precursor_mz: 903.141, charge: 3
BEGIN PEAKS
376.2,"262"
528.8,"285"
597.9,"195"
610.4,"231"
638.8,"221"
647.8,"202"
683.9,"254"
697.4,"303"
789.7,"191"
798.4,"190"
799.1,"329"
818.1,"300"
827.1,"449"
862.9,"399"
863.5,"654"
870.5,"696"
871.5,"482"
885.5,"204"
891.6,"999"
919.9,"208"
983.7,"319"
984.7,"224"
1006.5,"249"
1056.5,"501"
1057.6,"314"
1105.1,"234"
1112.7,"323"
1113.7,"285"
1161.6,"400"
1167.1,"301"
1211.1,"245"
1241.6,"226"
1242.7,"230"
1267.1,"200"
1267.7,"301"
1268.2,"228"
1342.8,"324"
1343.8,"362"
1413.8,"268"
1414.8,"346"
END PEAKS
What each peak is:
870.5	y_8
983.7	y_9 +L
1112.7	y_10 +E
1241.6	y_11 +E
1342.8	y_12 +T
1413.8	y_13 +A
1006.5	y_18^2+
1167.1	y_21^2+ +PHS
376.2	b_1 +[TMTpro]-A
610.4	b_3 +PH
697.4	b_4 +S
1056.5	b_7 +PFD
528.8	b_7^2+
647.8	b_9^2+ +HT
798.4	b_12^2+ +ATE
862.9	b_13^2+ +E
919.9	b_14^2+ +L
1267.7	b_21^2+
638.8	y_17^3+ or b_9-H2O^2+
871.5	y_8 M+1
984.7	y_9 M+1
1057.6	b_7 M+1
1113.7	y_10 M+1
Top candidate: [TMTpro]-APHSPFDHTATEELGQNAIVIR
Estimated confidence: 99%
PTMs: a TMTpro tag on the N-terminus; Elemental formula: C113[13C]7H188N32[15N]2O37; Monoisotopic mass: 2706.4050 Da; Backbone bonds with an ion: 11 of 21; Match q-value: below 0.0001; Protein: Glucose-6-phosphate 1-dehydrogenase (zwf, A0A291Q587); Residues: 337-358; Organism: Streptomyces formicae; Observed mass: 2706.401 Da; Residues whose order the peaks leave open: P2-H3, P5-D7, H8-T9, G15-I21

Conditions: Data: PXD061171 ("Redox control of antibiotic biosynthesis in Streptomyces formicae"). The sample is from Streptomyces formicae. The study examines how the formicamycin biosynthetic gene cluster in Streptomyces formicae is regulated by its pathway-specific regulators, including the redox-sensitive MarR-family repressor ForJ. Whole-cell proteomics compared wild type with a forJ deletion mutant grown on solid medium, using TMT16plex multiplexing with high-pH reversed-phase fractionation. Experimental condition: material: whole-cell biomass; medium: SFM agar; time: 5 days growth. The protease here was trypsin. The measurements used Orbitrap Eclipse as the mass spectrometer and CID for fragmentation. Fragment m/z values are accurate only to about 0.5.